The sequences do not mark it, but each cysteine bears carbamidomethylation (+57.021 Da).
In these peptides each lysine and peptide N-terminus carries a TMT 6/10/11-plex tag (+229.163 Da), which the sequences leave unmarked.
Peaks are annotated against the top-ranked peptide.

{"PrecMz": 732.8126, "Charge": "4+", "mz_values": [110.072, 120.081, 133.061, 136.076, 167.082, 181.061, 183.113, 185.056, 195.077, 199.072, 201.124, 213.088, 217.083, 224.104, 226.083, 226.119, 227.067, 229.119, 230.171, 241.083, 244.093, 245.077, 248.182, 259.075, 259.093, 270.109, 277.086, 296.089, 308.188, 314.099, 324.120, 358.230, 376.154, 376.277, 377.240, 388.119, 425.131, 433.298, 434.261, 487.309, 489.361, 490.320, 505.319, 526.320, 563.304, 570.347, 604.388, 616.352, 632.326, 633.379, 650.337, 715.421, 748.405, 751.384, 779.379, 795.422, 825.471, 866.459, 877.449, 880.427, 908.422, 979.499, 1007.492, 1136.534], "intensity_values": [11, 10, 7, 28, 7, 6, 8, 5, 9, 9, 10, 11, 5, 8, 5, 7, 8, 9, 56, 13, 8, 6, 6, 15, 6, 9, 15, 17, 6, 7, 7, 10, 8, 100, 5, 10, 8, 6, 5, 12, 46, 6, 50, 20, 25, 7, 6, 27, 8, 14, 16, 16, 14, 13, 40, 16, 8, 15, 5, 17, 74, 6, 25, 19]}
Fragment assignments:
- y1 +K, 376.28
- y2 +E, 505.32
- y3 +Q, 633.38
- y4 +D, 748.41
- y5 +E, 877.45
- b1 +F, 377.24
- b2 +G, 434.26
- b3 +E, 563.30
- b4 +S, 650.34
- b5 +E, 779.38
- b6 +E, 908.42
- b7 +V, 1007.49
- b8 +E, 1136.53
- y2-H2O, 487.31
- y3-NH3, 616.35
- y3-H2O²⁺, 308.19
- b4-H2O, 632.33
- a5, 751.38
- a6, 880.43
- a7, 979.50
- int ES-H2O, 199.07
- int EV-CO, 201.12
- int ES, 217.08
- int DE-H2O, 227.07
- int EV, 229.12
- int EE-H2O, 241.08
- int DQ, 244.09
- int DE, 245.08
- int EM[Oxidation]-H2O, 259.08
- int EE, 259.09
- int EM[Oxidation], 277.09
- int VEM[Oxidation], 376.15
- imm F, 120.08
- intact tag, 230.17
Possible sequences:
1. FGESEEVEM[Oxidation]EVES[Phospho]DEEDQEK | firm
Monoisotopic mass: 2927.2197 Da | Error: +0.5 ppm | Matched intensity: 67% | Backbone bonds with an ion: 13 of 19 | Protein's organism: Mus musculus | Precursor neutral mass: 2927.221 Da

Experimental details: Sample source (organism): Mus musculus. Experimental condition: strain: C57BL/6J; material: pancreatic islets.